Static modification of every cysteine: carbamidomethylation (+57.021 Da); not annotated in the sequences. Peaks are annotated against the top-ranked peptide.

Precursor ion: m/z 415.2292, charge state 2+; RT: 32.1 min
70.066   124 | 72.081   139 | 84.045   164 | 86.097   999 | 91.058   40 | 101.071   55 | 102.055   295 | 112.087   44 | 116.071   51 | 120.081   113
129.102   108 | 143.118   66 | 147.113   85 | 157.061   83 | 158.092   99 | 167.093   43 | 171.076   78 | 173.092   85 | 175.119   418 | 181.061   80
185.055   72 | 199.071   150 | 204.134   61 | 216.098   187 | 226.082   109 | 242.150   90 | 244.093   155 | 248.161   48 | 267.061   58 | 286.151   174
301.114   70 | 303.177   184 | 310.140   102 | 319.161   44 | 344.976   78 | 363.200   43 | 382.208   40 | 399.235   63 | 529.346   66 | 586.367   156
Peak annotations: 175.119 is y1 | 303.177 is y2 | 529.346 is y4 | 586.367 is y5 | 244.093 is b2 | 301.114 is b3 | 158.092 is y1-17 | 286.151 is y2-17 | 399.235 is y3-17 | 226.082 is b2-18 | 216.098 is a2 | 242.150 is LQ internal | 84.045 is imm(E-18) | 86.097 is imm(L/I) | 101.071 is imm(Q) | 102.055 is imm(E) | 112.087 is imm(R-17)
Peptide call: NEGILQR - 90%
Modifications: none | Molecular formula: C34H60N12O12 | Error: -1.8 ppm | Matched intensity: 65% | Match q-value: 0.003 | Cleavage: one end was not made by the enzyme

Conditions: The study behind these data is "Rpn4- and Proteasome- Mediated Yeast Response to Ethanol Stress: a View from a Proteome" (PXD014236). Source species: Saccharomyces cerevisiae. Recorded for this sample: medium: YPD. Protein digestion was performed with trypsin. The instrument in this experiment was Q Exactive HF.